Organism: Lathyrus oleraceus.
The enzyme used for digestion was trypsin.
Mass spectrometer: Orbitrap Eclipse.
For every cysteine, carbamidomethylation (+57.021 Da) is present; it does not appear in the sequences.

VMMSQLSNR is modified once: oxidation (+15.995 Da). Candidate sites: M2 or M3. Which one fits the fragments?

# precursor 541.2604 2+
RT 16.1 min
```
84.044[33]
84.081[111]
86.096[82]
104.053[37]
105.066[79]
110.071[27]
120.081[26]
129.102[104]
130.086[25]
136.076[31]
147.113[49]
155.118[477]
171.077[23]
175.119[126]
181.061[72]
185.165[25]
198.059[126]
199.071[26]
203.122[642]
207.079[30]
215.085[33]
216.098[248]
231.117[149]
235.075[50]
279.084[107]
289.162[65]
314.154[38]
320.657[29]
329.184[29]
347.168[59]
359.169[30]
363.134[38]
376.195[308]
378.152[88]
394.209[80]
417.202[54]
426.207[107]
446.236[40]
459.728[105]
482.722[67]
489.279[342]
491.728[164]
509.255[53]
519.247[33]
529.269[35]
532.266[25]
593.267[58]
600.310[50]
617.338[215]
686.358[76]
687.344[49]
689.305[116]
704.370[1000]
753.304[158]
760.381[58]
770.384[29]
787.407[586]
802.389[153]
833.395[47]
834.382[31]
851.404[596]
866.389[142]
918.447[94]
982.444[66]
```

Modification at M3 explains b2 at 231.117, y7^2 at 426.207 and y7 at 851.404; modification at M2 does not. The modification is placed on M3, which gives VMM(ox)SQLSNR.

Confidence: very high, 99%
Peak identities: 175.119 -> y1, 289.162 -> y2, 376.195 -> y3, 489.279 -> y4, 617.338 -> y5, 704.370 -> y6, 851.404 -> y7, 426.207 -> y7^2, 982.444 -> y8, 491.728 -> y8^2, 231.117 -> b2, 378.152 -> b3, 359.169 -> y3-NH3, 600.310 -> y5-NH3, 686.358 -> y6-H2O, 687.344 -> y6-NH3, 787.407 -> y7-CH4SO, 833.395 -> y7-H2O, 834.382 -> y7-NH3, 394.209 -> y7-CH4SO^2, 417.202 -> y7-H2O^2, 918.447 -> y8-CH4SO, 459.728 -> y8-CH4SO^2, 482.722 -> y8-H2O^2, 314.154 -> b3-CH4SO, 689.305 -> b6-NH3, 203.122 -> a2, 207.079 -> internal-M(ox)S-CO, 216.098 -> internal-SQ, 235.075 -> internal-M(ox)S, 279.084 -> internal-MM(ox), 329.184 -> internal-SQL, 363.134 -> internal-M(ox)SQ, 84.044 -> immonium Q-NH3, 86.096 -> immonium L/I, 104.053 -> immonium M